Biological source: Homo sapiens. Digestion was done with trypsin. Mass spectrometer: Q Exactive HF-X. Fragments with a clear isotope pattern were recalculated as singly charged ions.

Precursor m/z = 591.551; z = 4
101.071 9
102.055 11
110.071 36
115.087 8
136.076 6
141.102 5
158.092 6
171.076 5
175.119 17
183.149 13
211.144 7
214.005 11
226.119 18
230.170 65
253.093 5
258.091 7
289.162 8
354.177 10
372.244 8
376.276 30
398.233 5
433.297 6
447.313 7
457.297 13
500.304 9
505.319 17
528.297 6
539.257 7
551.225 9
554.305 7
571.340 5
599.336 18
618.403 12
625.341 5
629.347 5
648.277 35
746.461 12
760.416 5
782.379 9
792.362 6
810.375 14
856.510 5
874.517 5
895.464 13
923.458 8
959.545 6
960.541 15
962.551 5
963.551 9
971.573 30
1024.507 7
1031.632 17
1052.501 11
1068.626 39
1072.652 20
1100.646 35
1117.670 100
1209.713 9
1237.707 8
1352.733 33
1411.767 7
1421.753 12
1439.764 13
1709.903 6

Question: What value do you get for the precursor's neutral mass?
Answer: 2362.175 Da [(m/z − 1.00728) × 4].

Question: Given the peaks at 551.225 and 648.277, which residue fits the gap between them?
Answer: A gap of 97.052 fits proline (P), residue mass 97.053.

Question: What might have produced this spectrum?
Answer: (tmt)-AAQENK(tmt)HDSYIPC(cam)SER
Confidence: secure, 99%

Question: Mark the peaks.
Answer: immonium Q (101.071) | immonium E (102.055) | immonium H (110.071) | immonium Y (136.076) | y1-17 (158.092) | y1 (175.119) | whole tag (230.170) | b2 (372.244) | b3 (500.304) | y4 (551.225) | b4 (629.347) | y5 (648.277) | a6 (1072.652) | b6 (1100.646) | a7 (1209.713) | b7 (1237.707) | b8 (1352.733) | a9 (1411.767) | b9-18 (1421.753) | b9 (1439.764)

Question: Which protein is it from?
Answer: ARF GTPase-activating protein GIT2 (GIT2, Q14161), residues 660 to 675.